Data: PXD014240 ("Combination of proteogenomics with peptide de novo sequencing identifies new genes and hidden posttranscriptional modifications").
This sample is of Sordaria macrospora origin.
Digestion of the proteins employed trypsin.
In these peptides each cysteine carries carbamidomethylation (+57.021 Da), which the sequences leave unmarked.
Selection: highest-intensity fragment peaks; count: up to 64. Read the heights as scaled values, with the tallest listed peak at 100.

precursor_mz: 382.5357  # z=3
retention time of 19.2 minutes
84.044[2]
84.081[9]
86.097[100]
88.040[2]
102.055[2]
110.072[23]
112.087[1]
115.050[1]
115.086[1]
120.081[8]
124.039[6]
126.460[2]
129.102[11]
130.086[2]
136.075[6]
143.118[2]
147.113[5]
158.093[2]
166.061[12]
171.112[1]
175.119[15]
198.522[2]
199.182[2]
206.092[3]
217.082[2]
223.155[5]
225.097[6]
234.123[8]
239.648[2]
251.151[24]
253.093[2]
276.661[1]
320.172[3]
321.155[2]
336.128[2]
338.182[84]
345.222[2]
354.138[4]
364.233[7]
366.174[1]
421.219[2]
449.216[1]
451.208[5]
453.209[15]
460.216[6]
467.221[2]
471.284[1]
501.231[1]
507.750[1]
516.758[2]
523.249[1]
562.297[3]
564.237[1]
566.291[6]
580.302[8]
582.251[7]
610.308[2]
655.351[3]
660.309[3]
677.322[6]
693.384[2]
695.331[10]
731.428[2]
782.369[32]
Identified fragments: 86.097 [immonium L/I], 338.182 [y2], 782.369 [y6], 251.151 [internal IH], 110.072 [immonium H], 175.119 [y1], 453.209 [y3], 695.331 [y5], 580.302 [b5], 364.233 [b3], 460.216 [y7 2+], 677.322 [y5-H2O], 136.075 [immonium Y], 566.291 [y4], 225.097 [internal HS], 451.208 [y7-H2O 2+], 223.155 [internal IH-CO], 354.138 [internal HSE], 562.297 [b5-H2O], 320.172 [y2-H2O], 516.758 [y8 2+], 102.055 [immonium E], 88.040 [immonium D], 158.093 [y1-NH3], 84.044 [immonium E-H2O], 217.082 [internal SE], 199.182 [a2], 693.384 [b6], 336.128 [internal HSE-H2O], 321.155 [y2-NH3], 467.221 [internal IHSE], 507.750 [y8-H2O 2+], 112.087 [immonium R-NH3]
Call: IIHSELDYR - secure
PTMs: none
Calculated mass: 1144.5877 Da
Bond coverage: 8 of 8
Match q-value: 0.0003
Protein: Dipeptidyl-peptidase V (SMACR_04565, A0A8S9A5Q7)
Precursor neutral mass: 1144.585 Da
Termini: one end was not made by the enzyme
Residues the ladder does not order: none